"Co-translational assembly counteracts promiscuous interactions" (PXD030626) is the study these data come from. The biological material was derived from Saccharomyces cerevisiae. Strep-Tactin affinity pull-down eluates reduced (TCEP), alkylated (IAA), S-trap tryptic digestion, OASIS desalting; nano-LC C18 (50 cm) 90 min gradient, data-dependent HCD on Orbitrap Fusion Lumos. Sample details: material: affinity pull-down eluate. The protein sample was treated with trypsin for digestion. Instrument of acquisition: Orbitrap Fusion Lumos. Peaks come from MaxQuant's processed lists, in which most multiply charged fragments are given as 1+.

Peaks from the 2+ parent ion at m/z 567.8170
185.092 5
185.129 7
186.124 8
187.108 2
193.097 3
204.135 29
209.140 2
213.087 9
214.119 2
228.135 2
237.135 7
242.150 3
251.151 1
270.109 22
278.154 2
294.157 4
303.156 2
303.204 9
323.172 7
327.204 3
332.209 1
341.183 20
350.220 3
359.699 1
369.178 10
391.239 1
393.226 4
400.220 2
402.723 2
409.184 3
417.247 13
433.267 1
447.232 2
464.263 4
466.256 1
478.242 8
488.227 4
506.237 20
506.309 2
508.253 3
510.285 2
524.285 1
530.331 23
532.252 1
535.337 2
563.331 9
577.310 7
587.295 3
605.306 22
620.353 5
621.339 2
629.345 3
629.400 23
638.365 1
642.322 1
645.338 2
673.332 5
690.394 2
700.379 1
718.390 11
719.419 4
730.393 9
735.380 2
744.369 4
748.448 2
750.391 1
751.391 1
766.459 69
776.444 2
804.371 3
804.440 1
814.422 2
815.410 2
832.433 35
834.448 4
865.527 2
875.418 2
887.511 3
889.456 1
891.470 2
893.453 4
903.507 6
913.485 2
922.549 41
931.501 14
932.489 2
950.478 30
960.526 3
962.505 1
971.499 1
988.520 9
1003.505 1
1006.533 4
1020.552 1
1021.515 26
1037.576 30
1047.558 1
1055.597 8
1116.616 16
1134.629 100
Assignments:
204.14	y2 +GK
303.20	y3 +V
417.25	y4 +N
530.33	y5 +I
629.40	y6 +V
766.46	y7 +H
865.53	y8 +V
433.27	y8^2
922.55	y9 +G
1037.58	y10 +D
213.09	b2 +PD
270.11	b3 +G
369.18	b4 +V
506.24	b5 +H
605.31	b6 +V
303.16	b6^2
718.39	b7 +I
359.70	b7^2
832.43	b8 +N
931.50	b9 +V
466.26	b9^2
988.52	b10 +G
186.12	y2-18
187.11	y2-17
400.22	y4-17
1020.55	y10-17
510.29	y10-18^2
488.23	b5-18
587.30	b6-18
700.38	b7-18
814.42	b8-18
815.41	b8-17
913.49	b9-18
971.50	b10-17
185.09	a2
341.18	a4
478.24	a5
577.31	a6
690.39	a7
804.44	a8
903.51	a9
960.53	a10
1134.63	precursor
209.14	internal VH-28
214.12	internal NV
228.14	internal IN
237.14	internal VH
294.16	internal GVH
327.20	internal VIN
350.22	internal HVI
393.23	internal GVHV
409.18	internal DGVH
464.26	internal HVIN
Match: PDGVHVINVGK (confidence 99%)
Molecular formula: C50H83N15O15
Precursor mass error: +0.1 ppm
Matched intensity: 75%
Bonds covered: 10 of 10